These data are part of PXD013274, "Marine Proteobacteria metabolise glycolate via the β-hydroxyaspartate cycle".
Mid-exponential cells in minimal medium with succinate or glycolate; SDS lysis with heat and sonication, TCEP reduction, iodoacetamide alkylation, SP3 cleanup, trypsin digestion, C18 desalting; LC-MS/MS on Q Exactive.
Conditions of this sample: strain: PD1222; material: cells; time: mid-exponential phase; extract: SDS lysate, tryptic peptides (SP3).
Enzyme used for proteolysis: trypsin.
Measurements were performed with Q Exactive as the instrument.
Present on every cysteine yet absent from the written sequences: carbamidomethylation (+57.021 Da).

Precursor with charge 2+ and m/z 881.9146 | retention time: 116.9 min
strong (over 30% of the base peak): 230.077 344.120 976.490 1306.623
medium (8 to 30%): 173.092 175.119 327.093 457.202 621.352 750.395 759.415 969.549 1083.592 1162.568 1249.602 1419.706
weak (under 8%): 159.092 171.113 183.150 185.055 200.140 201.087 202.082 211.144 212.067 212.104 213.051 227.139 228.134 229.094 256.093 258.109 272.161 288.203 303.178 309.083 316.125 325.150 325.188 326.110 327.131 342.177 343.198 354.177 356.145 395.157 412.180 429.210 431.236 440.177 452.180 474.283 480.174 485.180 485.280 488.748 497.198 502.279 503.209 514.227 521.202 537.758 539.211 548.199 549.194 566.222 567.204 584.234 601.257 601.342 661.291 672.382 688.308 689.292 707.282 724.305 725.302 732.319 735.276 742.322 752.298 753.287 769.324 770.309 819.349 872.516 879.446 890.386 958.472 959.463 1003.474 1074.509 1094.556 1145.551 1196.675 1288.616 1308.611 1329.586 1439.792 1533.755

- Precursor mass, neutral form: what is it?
  1761.815 Da, the result of (m/z minus 1.00728) times 2.

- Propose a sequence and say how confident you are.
  DNNLGSWPEEFWLR
Probability correct: 99%
Other possibilities: none

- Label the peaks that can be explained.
  m/z 159.092: W immonium
m/z 171.113: internal-LG
m/z 175.119: y1
m/z 200.140: internal-NL-28
m/z 202.082: a2
m/z 212.067: b2-18
m/z 213.051: b2-17
m/z 228.134: internal-NL
m/z 229.094: internal-NN
m/z 230.077: b2
m/z 288.203: y2
m/z 316.125: a3
m/z 326.110: b3-18
m/z 327.093: b3-17
m/z 342.177: internal-NNL
m/z 344.120: b3
m/z 356.145: internal-PEE
m/z 429.210: a4
m/z 440.177: b4-17
m/z 457.202: b4
m/z 474.283: y3
m/z 488.748: y7^2
m/z 497.198: b5-17
m/z 514.227: b5
m/z 584.234: b6-17
m/z 601.257: b6
m/z 621.352: y4
m/z 689.292: internal-PEEFW
m/z 750.395: y5
m/z 769.324: b7-18
m/z 770.309: b7-17
m/z 958.472: y7-18
m/z 959.463: y7-17
m/z 976.490: y7
m/z 1145.551: y8-17
m/z 1162.568: y8
m/z 1249.602: y9
m/z 1288.616: y10-18
m/z 1306.623: y10
m/z 1419.706: y11
m/z 1533.755: y12
Likely interfering peptide: TAVAGGCAMAIAEGSVLNPLSAVAQGAR [z=3] - b2 173.092, b3 272.161, y3 303.178, b4 343.198, y4 431.236, y6 601.342, y7 672.382, b8 688.308, y8 759.415, b9 819.349, b10 890.386, y10 969.549, b11 1003.474, b12 1074.509, y11 1083.592, y12 1196.675, y15 1439.792